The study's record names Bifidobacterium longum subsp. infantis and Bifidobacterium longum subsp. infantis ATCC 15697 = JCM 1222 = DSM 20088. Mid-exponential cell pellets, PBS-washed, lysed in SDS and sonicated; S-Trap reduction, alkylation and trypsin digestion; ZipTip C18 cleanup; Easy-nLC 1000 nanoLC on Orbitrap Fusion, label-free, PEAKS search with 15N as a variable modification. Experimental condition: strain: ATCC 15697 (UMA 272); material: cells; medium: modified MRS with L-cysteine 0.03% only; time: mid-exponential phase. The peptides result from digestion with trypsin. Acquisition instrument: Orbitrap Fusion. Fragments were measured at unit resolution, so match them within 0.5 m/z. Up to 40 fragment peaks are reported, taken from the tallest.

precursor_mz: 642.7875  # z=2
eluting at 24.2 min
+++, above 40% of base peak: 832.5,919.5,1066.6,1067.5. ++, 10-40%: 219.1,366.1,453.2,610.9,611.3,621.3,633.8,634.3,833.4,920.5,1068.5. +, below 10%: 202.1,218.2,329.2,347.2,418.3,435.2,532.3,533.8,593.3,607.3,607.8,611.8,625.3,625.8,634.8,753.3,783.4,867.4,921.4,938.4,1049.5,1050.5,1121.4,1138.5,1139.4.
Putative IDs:
* AM(+15.99)FSWNNAEAK (near certain, 99%)
PTMs: oxidation on M2
Molecular formula: C56H81N15O18S
Precursor error: -0.0 ppm
Backbone bonds with an ion: 9 of 10
Order taken from the database: W5-N6
Ion assignments:
y9: 1066.6
y8: 919.5
y7: 832.5
y8 M+1: 920.5
y7 M+1: 833.4
a5: 611.3
b2: 219.1
precursor-H2O^2: 633.8
b3: 366.1
b4: 453.2
b5-H2O: 621.3
y5: 532.3
y4: 418.3
b9-NH3: 1050.5
y3: 347.2
b10: 1138.5
y10^2: 607.3
y2: 218.2
b8: 938.4
y9^2: 533.8
b6: 753.3
b10-NH3: 1121.4
b7: 867.4
b10 M+1: 1139.4
b4-H2O: 435.2
y3-H2O: 329.2